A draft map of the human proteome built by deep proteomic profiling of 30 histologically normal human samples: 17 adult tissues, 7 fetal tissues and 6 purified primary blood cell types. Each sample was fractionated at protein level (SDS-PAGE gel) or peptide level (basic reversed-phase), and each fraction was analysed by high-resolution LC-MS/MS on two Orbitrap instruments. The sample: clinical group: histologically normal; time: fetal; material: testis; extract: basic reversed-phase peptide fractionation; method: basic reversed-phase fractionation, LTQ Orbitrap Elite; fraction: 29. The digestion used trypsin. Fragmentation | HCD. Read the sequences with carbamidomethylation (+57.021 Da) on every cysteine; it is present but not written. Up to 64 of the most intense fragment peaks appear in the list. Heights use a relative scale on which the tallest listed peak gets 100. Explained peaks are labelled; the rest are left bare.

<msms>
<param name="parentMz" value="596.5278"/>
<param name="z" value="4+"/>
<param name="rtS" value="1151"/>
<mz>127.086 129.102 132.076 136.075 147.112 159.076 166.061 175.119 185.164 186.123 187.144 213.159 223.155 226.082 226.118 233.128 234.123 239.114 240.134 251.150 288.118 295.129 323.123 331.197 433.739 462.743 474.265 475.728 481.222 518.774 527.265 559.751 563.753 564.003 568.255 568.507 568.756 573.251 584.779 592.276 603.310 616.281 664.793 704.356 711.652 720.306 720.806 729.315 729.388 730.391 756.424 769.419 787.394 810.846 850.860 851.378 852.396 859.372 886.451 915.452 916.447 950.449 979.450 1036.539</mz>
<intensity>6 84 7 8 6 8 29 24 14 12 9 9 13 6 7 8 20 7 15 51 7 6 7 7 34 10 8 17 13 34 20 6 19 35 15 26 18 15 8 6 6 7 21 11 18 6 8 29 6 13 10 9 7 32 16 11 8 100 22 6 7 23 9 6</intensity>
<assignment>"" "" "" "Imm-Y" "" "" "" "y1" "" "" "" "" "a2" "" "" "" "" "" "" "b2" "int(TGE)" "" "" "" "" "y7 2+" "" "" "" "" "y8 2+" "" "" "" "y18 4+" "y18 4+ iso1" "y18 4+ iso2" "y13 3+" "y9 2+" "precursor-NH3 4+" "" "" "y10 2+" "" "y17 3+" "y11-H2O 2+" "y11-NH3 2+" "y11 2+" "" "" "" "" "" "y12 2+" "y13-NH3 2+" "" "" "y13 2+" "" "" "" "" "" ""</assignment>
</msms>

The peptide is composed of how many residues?
19 residues.

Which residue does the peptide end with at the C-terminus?
Arginine, i.e. R.

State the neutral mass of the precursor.
2382.082 Da. Working: subtract the proton mass 1.00728 from the m/z, then multiply by 4.

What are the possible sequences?
IHTGEKPYECDECGKTFRR (99%)